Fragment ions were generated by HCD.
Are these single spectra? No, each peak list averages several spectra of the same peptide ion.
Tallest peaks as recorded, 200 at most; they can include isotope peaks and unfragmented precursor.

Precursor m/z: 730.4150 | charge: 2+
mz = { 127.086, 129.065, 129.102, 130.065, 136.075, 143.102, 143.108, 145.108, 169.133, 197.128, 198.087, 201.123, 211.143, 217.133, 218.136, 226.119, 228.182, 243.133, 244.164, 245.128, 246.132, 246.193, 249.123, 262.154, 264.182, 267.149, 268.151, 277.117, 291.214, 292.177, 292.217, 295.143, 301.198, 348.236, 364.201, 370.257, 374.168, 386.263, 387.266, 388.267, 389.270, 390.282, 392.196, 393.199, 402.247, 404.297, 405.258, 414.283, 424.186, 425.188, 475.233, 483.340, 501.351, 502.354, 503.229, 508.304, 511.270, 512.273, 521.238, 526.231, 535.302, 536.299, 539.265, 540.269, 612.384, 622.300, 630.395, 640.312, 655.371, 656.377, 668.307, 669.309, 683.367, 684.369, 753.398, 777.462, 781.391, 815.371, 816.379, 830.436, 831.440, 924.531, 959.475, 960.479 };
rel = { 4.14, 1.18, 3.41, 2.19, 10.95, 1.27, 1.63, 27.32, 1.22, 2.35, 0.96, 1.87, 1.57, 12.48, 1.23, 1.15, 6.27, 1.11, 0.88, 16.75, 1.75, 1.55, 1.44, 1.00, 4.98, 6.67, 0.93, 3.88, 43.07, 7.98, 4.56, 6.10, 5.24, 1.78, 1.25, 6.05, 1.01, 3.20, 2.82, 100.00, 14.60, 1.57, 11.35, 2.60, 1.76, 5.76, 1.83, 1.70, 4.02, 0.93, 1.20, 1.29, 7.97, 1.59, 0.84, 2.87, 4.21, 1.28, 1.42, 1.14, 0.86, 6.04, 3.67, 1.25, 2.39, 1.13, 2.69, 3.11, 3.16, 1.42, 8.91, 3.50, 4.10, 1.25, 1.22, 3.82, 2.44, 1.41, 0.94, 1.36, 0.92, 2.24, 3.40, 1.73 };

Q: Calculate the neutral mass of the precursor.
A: Subtract 1.00728 from the m/z and multiply the result by 2: 1458.815 Da.

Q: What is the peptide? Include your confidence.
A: (itraq4)-FPFFFEIPK(itraq4)
How sure: 0.99
Other contenders: n/a

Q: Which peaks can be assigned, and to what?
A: 291.214: y1+ +K(itraq4), 388.267: y2+ +P, 501.351: y3+ +I, 630.395: y4+ +E, 777.462: y5+ +F, 924.531: y6+ +F, 292.177: b1+ +(itraq4)-F, 536.299: b3+ +PF, 683.367: b4+ +F, 830.436: b5+ +F, 959.475: b6+ +E, 370.257: y2-H2O+, 483.340: y3-H2O+, 612.384: y4-H2O+, 264.182: a1+, 508.304: a3+, 655.371: a4+, 211.143: int IP, 217.133: int PF-CO, 243.133: int EI, 245.128: int PF, 249.123: int FE-CO, 267.149: int FF-CO, 277.117: int FE, 295.143: int FF, 392.196: int PFF, 424.186: int FFE, 539.265: int PFFF, 668.307: int PFFFE, 781.391: int PFFFEI, 145.108: cleaved tag, 218.136: int PF-CO 13C, 246.132: int PF 13C, 268.151: int FF-CO 13C, 292.217: y1+ 13C, 389.270: y2+ 13C, 393.199: int PFF 13C, 425.188: int FFE 13C, 502.354: y3+ 13C, 540.269: int PFFF 13C, 656.377: a4+ 13C, 669.309: int PFFFE 13C, 684.369: b4+ 13C, 831.440: b5+ 13C, 960.479: b6+ 13C